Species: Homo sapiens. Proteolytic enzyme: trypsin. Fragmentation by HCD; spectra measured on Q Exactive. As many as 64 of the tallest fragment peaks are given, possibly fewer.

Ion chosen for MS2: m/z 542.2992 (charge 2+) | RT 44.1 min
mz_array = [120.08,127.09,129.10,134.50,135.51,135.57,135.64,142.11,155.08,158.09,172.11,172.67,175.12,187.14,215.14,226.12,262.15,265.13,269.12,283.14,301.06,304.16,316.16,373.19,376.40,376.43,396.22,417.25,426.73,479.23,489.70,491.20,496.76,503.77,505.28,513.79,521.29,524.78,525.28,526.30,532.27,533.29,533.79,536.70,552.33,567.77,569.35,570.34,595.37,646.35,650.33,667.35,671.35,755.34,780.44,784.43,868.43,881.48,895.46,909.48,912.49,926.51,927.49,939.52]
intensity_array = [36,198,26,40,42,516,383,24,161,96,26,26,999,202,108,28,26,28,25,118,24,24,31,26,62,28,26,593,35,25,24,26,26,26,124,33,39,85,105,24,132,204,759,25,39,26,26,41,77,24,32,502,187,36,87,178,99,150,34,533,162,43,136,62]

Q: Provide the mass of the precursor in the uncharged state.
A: 1082.584 Da. Working: subtract the proton mass 1.00728 from the m/z, then multiply by 2.

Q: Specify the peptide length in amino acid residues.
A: 9 residues in total.

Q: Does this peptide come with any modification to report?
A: The answer is no.

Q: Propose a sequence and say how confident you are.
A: GPQIRDLER (0.99)

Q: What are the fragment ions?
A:
127.09 → a2
155.08 → b2
158.09 → y1-NH3
175.12 → y1
226.12 → int(PQ)
265.13 → b3-H2O
283.14 → b3
304.16 → y2
396.22 → b4
417.25 → y3
505.28 → y8-NH3²⁺
513.79 → y8²⁺
532.27 → y4
533.29 → prec-H2O²⁺
533.79 → prec-NH3²⁺
552.33 → b5
650.33 → b6-NH3
667.35 → b6
671.35 → y5-NH3
780.44 → b7
784.43 → y6-NH3
881.48 → a8
909.48 → b8
912.49 → y7-NH3